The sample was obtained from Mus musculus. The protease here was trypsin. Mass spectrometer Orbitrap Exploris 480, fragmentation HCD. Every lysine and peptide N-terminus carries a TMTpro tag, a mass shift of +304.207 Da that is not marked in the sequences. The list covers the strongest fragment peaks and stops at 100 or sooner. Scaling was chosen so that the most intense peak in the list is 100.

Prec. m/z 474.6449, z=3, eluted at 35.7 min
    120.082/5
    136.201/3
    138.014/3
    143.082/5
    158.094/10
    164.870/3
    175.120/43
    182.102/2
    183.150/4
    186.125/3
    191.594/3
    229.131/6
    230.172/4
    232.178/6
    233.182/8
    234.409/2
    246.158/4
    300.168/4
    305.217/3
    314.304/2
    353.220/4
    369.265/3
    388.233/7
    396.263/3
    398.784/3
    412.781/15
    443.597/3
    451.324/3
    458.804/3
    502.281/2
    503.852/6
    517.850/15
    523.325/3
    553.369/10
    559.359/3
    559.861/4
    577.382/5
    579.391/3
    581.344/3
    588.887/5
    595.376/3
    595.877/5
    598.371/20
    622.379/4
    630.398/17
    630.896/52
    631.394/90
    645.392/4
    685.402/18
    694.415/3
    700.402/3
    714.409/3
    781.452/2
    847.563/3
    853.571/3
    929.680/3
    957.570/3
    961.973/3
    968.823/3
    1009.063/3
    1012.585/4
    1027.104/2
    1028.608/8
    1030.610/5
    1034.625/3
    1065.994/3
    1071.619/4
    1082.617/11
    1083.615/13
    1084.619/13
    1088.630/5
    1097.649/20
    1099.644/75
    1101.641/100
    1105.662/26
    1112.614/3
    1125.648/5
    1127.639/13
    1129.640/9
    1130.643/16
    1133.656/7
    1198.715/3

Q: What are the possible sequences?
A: KSPIAAAR (prob. 0.98)

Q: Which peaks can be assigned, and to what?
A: 158.09 = y1-NH3, 175.12 = y1, 229.13 = y2-NH3, 246.16 = y2, 300.17 = y3-NH3, 305.22 = tag ion, 353.22 = int(PIAA), 369.27 = b1²⁺, 388.23 = y4, 412.78 = b2²⁺, 517.85 = b4²⁺, 553.37 = b5²⁺, 581.34 = y6-NH3, 588.89 = b6²⁺, 598.37 = y6, 685.40 = y7

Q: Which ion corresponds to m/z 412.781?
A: m/z 412.781, ion b2²⁺, the first 2 residues (KS), charge 2+.

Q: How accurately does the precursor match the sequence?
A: Taking 474.6410 as the calculated m/z, the error equals +8.2 ppm.

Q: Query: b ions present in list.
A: b1, b2, b4, b5 and b6.

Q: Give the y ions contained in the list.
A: y1, y2, y4, y6 and y7.